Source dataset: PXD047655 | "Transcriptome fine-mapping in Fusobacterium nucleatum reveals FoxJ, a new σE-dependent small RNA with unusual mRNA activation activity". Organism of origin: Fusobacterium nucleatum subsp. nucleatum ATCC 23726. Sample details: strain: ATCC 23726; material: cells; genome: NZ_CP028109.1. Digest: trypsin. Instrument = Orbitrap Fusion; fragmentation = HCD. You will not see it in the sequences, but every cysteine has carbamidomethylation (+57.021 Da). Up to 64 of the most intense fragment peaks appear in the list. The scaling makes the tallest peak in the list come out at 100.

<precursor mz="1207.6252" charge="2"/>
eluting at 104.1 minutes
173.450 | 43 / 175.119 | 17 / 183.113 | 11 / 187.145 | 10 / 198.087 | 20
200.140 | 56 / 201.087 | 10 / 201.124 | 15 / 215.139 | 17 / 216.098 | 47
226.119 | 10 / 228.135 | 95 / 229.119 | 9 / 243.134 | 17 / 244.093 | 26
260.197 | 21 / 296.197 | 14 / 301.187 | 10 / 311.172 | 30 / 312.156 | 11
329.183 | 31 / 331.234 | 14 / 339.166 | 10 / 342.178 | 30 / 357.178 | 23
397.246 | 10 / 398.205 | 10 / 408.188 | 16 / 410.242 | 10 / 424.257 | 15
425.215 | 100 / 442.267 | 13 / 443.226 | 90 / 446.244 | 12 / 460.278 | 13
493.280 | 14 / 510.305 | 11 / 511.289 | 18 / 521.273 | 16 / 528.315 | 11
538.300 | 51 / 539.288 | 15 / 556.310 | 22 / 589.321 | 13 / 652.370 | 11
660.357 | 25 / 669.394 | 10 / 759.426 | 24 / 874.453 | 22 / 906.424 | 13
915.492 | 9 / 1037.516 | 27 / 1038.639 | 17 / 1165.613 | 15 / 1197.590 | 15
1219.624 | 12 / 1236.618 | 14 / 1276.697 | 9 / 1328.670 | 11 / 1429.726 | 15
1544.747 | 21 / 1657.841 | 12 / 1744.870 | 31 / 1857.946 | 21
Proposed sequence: NLNTIISIDTYKYDVAEEAIK with an M+1 precursor (0.90)
Modifications: none; Monoisotopic mass: 2412.2424 Da; Share of listed intensity explained: 71%; Observed mass: 2413.236 Da (M+1 peak)
Peak annotations: 183.113 -> int(IS-H2O), 187.145 -> int(TI-CO), 198.087 -> int(NT-H2O), 200.140 -> a2, 201.087 -> int(AE), 201.124 -> int(IS), 215.139 -> int(TI), 216.098 -> int(NT), 228.135 -> b2, 229.119 -> int(ID), 260.197 -> y2, 311.172 -> int(LNT-H2O), 329.183 -> int(LNT), 331.234 -> y3, 342.178 -> b3, 425.215 -> b4-H2O, 442.267 -> y4-H2O, 443.226 -> b4, 460.278 -> y4, 528.315 -> a5, 538.300 -> b5-H2O, 539.288 -> b5-NH3, 556.310 -> b5, 589.321 -> y5, 652.370 -> b6-NH3, 660.357 -> y6, 669.394 -> b6, 759.426 -> y7, 874.453 -> y8, 1037.516 -> y9, 1165.613 -> y10, 1328.670 -> y11, 1429.726 -> y12, 1544.747 -> y13, 1657.841 -> y14, 1744.870 -> y15, 1857.946 -> y16